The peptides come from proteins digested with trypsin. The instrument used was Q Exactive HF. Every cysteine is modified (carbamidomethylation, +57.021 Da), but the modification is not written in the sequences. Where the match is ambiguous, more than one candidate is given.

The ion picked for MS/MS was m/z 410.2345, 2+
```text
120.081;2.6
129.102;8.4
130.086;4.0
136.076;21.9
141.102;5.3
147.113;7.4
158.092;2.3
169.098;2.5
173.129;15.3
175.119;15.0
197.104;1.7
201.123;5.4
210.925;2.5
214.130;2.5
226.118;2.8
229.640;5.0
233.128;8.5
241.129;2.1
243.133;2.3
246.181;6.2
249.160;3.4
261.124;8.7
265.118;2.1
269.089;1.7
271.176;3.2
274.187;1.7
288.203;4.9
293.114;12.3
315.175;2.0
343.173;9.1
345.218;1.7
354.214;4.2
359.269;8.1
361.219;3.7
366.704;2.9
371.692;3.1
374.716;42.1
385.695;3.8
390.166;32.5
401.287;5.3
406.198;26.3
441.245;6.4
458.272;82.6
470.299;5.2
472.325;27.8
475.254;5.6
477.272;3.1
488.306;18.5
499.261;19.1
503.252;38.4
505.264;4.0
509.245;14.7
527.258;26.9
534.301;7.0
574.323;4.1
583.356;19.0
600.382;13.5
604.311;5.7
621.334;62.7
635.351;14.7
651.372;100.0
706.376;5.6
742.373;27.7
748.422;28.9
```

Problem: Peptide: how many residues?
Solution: 7 amino acid residues.

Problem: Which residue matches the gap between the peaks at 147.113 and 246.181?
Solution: Observed 99.068, residue mass 99.068, matched to valine (V).

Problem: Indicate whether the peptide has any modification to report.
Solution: Nope.

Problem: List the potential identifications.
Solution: APYELVK
Conf.: 99%
Could also be: n/a

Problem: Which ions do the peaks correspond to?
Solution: 651.37 -> y5; 374.72 -> y6++; 503.25 -> int PYEL; 390.17 -> int PYE; 748.42 -> y6; 406.20 -> int YEL; 136.08 -> Y immonium; 488.31 -> y4; 129.10 -> y1-H2O; 359.27 -> y3; 147.11 -> y1; 246.18 -> y2; 141.10 -> a2; 470.30 -> y4-H2O; 130.09 -> y1-NH3; 505.26 -> int YELV; 169.10 -> b2